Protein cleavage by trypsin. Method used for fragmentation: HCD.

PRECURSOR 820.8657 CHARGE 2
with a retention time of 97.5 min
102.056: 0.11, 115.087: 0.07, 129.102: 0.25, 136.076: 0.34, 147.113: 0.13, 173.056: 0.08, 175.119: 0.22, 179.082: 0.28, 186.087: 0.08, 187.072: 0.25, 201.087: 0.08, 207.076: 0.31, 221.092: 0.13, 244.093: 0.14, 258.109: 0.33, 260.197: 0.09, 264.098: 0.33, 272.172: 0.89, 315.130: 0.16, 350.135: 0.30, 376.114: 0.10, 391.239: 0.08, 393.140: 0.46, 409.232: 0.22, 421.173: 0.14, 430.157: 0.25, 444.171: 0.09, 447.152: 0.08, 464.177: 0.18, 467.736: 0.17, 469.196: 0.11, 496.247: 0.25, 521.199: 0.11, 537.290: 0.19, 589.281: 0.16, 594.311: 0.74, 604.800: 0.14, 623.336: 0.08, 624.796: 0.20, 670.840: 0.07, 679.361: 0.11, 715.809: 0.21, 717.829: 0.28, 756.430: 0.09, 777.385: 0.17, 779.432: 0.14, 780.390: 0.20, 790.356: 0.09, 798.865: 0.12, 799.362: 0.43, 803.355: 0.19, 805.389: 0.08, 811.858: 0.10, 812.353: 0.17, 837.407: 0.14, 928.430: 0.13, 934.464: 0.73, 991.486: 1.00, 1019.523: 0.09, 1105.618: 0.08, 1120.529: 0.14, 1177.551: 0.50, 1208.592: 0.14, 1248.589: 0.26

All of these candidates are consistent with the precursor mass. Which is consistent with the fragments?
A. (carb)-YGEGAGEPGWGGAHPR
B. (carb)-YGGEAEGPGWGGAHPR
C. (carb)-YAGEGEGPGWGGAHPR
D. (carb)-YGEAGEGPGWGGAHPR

D fits best. Matched b and y ions by option: 17 for A, 16 for B, 18 for C and 22 for D.

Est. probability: 0.99
Annotated peaks: {"175.119": "y1", "272.172": "y2", "409.232": "y3", "537.290": "y5", "594.311": "y6", "780.390": "y7", "837.407": "y8", "934.464": "y9", "467.736": "y9 2+", "991.486": "y10", "496.247": "y10 2+", "1120.529": "y11", "1177.551": "y12", "589.281": "y12 2+", "1248.589": "y13", "624.796": "y13 2+", "717.829": "y15 2+", "207.076": "b1", "264.098": "b2", "393.140": "b3", "464.177": "b4", "521.199": "b5", "179.082": "a1", "811.858": "parent-H2O 2+", "812.353": "parent-NH3 2+", "186.087": "internal GGA", "187.072": "internal GE", "201.087": "internal EA", "244.093": "internal GEG", "258.109": "internal GEA", "315.130": "internal GEAG", "102.056": "E immonium", "136.076": "Y immonium"}